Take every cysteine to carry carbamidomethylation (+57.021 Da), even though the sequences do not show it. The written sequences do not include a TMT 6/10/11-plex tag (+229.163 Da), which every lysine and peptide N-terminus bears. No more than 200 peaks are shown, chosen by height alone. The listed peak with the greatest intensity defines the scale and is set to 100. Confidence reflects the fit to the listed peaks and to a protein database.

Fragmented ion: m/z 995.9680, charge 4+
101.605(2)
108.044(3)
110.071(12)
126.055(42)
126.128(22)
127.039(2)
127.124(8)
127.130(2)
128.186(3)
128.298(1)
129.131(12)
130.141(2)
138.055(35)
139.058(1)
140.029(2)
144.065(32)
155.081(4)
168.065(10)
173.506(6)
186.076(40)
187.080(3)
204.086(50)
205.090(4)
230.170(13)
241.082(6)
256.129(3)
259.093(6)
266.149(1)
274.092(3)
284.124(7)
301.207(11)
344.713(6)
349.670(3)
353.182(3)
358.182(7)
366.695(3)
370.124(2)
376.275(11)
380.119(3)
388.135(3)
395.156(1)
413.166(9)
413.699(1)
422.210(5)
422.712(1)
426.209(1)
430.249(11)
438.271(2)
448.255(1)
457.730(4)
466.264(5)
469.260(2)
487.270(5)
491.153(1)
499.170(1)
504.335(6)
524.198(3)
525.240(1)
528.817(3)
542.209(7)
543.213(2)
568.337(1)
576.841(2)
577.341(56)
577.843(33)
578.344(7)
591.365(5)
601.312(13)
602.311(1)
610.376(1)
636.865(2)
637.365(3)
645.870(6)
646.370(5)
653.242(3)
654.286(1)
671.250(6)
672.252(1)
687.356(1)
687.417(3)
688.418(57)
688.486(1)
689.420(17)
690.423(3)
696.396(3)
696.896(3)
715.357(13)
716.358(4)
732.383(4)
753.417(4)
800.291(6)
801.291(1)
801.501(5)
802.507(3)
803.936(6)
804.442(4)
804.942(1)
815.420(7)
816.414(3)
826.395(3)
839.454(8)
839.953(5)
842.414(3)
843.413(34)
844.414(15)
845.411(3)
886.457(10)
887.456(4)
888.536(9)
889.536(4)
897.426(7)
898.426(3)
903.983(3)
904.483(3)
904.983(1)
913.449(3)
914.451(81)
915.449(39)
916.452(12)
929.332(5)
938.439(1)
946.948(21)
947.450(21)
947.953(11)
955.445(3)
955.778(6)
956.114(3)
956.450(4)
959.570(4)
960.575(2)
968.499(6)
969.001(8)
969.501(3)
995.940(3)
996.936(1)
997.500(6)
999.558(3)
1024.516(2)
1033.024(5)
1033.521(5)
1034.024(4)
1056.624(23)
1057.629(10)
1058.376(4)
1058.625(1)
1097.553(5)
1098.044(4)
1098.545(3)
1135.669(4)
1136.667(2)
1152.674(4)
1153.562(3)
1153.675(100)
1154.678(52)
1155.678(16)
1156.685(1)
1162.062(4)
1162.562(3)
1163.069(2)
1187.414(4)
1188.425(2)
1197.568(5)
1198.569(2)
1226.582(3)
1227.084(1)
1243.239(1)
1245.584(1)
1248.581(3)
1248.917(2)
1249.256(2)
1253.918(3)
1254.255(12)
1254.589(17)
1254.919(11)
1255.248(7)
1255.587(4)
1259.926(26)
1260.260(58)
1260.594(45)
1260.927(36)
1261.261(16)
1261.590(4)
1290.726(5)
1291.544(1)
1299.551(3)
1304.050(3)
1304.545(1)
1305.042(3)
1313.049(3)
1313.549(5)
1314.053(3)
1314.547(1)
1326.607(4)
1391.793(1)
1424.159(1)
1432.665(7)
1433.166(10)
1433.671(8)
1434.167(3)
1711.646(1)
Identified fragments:
ion	m/z
immonium H	110.071
tag reporter	126.128
tag reporter	127.124
tag reporter	127.130
tag reporter	129.131
tag reporter	130.141
HexNAc fragment	138.055
HexNAc fragment M+1	139.058
HexNAc fragment	144.065
internal PG	155.081
HexNAc-2H2O	168.065
HexNAc-H2O	186.076
HexNAc-H2O M+1	187.080
HexNAc	204.086
HexNAc M+1	205.090
tag ion	230.170
internal EE-H2O	241.082
internal PAS	256.129
internal EE	259.093
internal PPA	266.149
internal PGE	284.124
b1	301.207
y4^2+	344.713
internal PPAS	353.182
internal EEE-H2O	370.124
y1	376.275
internal EEE	388.135
internal PGEE	413.166
b2	430.249
internal PPASL	466.264
b3-H2O	469.260
b3	487.270
y2	504.335
y8^2+	528.817
internal PGEEE	542.209
internal PGEEE M+1	543.213
y9^2+	577.341
y9^2+ M+1	577.843
y9^2+ M+2	578.344
y3	591.365
b4	601.312
b4 M+1	602.311
y10-H2O^2+	636.865
y10-H2O^2+ M+1	637.365
y10^2+	645.870
y10^2+ M+1	646.370
internal PGEEEE	671.250
internal PGEEEE M+1	672.252
a5	687.356
y4	688.418
y4 M+1	689.420
y4 M+2	690.423
y11^2+	696.396
y11^2+ M+1	696.896
b5	715.357
b5 M+1	716.358
y12^2+	753.417
y5	801.501
y5 M+1	802.507
y13^2+	803.936
y13^2+ M+1	804.442
y13^2+ M+2	804.942
a6	815.420
b6-NH3	826.395
y14^2+	839.454
y14^2+ M+1	839.953
b6	843.413
b6 M+1	844.414
b6 M+2	845.411
a7	886.457
a7 M+1	887.456
y6	888.536
y6 M+1	889.536
b7-NH3	897.426
b7-NH3 M+1	898.426
y15^2+	903.983
y15^2+ M+1	904.483
y15^2+ M+2	904.983
b7	914.451
b7 M+1	915.449
b7 M+2	916.452
y24^3+	955.445
y24^3+ M+1	955.778
y24^3+ M+2	956.114
y24^3+ M+3	956.450
y7	959.570
y7 M+1	960.575
y16^2+	968.499
y16^2+ M+1	969.001
y16^2+ M+2	969.501
y17-NH3^2+	1024.516
y17^2+	1033.024
y17^2+ M+1	1033.521
y17^2+ M+2	1034.024
y8	1056.624
y8 M+1	1057.629
y8 M+2	1058.625
y9-H2O	1135.669
y9-H2O M+1	1136.667
y9	1153.675
y9 M+1	1154.678
y9 M+2	1155.678
y9 M+3	1156.685
y19^2+	1162.062
y19^2+ M+1	1162.562
y19^2+ M+2	1163.069
b10	1197.568
b10 M+1	1198.569
y20^2+	1226.582
y20^2+ M+1	1227.084
Y0^3+	1259.926
Y0^3+ M+1	1260.260
Y0^3+ M+2	1260.594
Y0^3+ M+3	1260.927
y10	1290.726
b22-H2O^2+	1304.050
b22-H2O^2+ M+1	1304.545
b22-H2O^2+ M+2	1305.042
b22^2+	1313.049
b22^2+ M+1	1313.549
b22^2+ M+2	1314.053
b22^2+ M+3	1314.547
b11	1326.607
y24^2+	1432.665
y24^2+ M+1	1433.166
y24^2+ M+2	1433.671
y24^2+ M+3	1434.167
Putative peptide: AEGNNQAPGEEEEEEEEATNTHPPASLPSQK with O-linked sugar of composition HexNAc1 (+203.079 Da); the site is not settled
Confidence: 0.90
Measured neutral mass: 3979.843 Da

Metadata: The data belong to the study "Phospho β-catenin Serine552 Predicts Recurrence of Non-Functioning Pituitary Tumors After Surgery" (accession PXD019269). The biological source of the sample is Homo sapiens. Phosphoproteomic comparison of non-functioning pituitary neuroendocrine tumours grouped as non-invasive/non-recurrent, invasive and recurrent, aiming to find phosphorylation markers of recurrence after surgery. Tumour lysates were pooled per subgroup, TMT 4-plex labelled, combined, fractionated into 12 fractions and each fraction run in duplicate. Sample conditions: material: pituitary tumour tissue; clinical group: non-functioning pituitary tumour; extract: TiO2 phosphopeptide enrichment; tmt channels: non-invasive/non-recurrent (126), invasive (127, 129), recurrent (130); fraction: bRPLC fraction 5. Proteolysis was carried out with trypsin. Fragmentation by HCD; spectra measured on LTQ Orbitrap.